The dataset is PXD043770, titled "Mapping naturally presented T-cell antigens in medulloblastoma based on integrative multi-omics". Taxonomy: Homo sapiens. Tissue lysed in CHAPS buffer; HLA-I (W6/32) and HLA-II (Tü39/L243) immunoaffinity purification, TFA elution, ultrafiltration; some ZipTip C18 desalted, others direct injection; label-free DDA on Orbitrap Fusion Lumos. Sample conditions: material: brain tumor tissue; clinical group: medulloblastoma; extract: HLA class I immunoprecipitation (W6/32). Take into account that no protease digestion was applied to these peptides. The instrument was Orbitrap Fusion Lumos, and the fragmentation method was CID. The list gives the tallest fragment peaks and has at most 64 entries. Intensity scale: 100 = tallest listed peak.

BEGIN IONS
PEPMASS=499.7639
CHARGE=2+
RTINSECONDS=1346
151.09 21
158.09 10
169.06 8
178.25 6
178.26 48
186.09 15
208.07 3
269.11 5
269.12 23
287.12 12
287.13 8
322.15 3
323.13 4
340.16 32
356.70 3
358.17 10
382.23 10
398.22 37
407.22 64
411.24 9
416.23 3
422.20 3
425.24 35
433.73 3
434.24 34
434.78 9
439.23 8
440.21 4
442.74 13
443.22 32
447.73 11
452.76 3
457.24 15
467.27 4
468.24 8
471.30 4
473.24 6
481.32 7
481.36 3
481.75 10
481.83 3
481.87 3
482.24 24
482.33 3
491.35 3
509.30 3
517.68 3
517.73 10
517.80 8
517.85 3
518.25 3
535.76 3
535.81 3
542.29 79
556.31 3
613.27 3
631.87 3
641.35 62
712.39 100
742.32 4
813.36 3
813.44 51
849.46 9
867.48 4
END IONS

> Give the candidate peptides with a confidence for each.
{"NATAVVRHM": "99%"}

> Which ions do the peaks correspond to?
y2 287.12; y3 443.22; y4 542.29; y5 641.35; y6 712.39; y6(2+) 356.70; y7 813.44; y7(2+) 407.22; y8(2+) 442.74; b2 186.09; b3 287.13; b4 358.17; b5 457.24; b6 556.31; b8 849.46; b8(2+) 425.24; y2-H2O 269.11; y7-H2O(2+) 398.22; y8-H2O(2+) 433.73; b2-NH3 169.06; b3-H2O 269.12; b4-H2O 340.16; b5-H2O 439.23; b5-NH3 440.21; b8-H2O(2+) 416.23; a2 158.09